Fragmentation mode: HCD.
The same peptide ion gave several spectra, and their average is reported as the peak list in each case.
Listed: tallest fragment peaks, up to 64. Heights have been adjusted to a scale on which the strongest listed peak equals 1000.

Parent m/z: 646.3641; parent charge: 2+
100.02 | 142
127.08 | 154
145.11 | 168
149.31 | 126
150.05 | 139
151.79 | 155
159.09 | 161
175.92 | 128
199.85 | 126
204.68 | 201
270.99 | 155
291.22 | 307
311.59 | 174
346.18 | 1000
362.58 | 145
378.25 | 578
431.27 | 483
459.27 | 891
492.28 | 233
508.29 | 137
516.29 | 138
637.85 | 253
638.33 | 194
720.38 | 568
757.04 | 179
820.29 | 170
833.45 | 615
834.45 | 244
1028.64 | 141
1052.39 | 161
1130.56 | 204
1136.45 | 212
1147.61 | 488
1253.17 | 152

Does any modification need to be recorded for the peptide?
Yes, list an iTRAQ 4-plex tag on the N-terminus and an iTRAQ 4-plex tag on K9.

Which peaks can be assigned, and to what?
y1 +K(itraq4) = 291.22 | y2 +S = 378.25 | y3 +N = 492.28 | y5 +NN = 720.38 | y6 +I = 833.45 | b2 +(itraq4)-SN = 346.18 | b3 +I = 459.27 | a3 = 431.27 | prec-NH3++ = 637.85 | intact tag = 145.11 | y6 isotope = 834.45

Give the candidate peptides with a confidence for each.
(itraq4)-SNIINNNSK(itraq4) (confidence 99%)

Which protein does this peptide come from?
Reticulocyte-binding protein homolog 2a (RH2a, Q8IDX6), residues 570 to 578; it is shared, with other genes numbering 1.

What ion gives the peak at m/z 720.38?
The peak at m/z 720.38 is assigned to y5, which represents the last 5 residues (NNNSK), charge 1+.

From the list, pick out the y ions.
y1, y2, y3, y5 and y6.